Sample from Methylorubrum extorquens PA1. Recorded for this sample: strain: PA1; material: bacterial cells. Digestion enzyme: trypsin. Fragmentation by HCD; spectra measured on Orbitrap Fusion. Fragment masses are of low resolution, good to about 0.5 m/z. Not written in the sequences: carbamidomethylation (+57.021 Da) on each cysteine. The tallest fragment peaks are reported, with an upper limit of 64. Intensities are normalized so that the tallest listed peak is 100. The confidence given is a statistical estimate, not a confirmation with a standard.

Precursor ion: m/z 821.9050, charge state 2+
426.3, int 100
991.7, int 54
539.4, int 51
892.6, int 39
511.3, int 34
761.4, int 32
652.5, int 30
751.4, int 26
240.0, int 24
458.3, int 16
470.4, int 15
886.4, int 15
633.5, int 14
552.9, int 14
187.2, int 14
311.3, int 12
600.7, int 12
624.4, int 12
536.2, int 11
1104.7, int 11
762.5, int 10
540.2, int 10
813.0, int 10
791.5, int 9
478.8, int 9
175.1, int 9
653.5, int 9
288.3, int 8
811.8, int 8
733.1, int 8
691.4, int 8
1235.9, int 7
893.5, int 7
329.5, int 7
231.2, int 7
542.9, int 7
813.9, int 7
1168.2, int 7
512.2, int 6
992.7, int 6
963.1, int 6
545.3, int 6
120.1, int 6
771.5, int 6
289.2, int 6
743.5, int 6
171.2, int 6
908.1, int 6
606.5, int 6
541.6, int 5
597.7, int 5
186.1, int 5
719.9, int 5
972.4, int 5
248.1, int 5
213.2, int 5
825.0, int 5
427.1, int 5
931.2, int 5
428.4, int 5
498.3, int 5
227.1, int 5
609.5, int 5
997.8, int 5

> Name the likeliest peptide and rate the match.
- (-17.03)-QQADLIVMGAYGHTR (0.99)

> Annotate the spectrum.
y1 +R at 175.1, y4 +GHT at 470.4, y5 +Y at 633.5, y7 +GA at 761.4, y8 +M at 892.6, y9 +V at 991.7, y10 +I at 1104.7, y10++ at 552.9, y11++ +L at 609.5, b3 +(-17.03)-QQA at 311.3, b4 +D at 426.3, b5 +L at 539.4, b6 +I at 652.5, b7 +V at 751.4, y7-H2O at 743.5, y11-H2O++ at 600.7, a6 at 624.4, prec-H2O++ at 813.0, b4 M+1 at 427.1, b6 M+1 at 653.5, y7 M+1 at 762.5, y8 M+1 at 893.5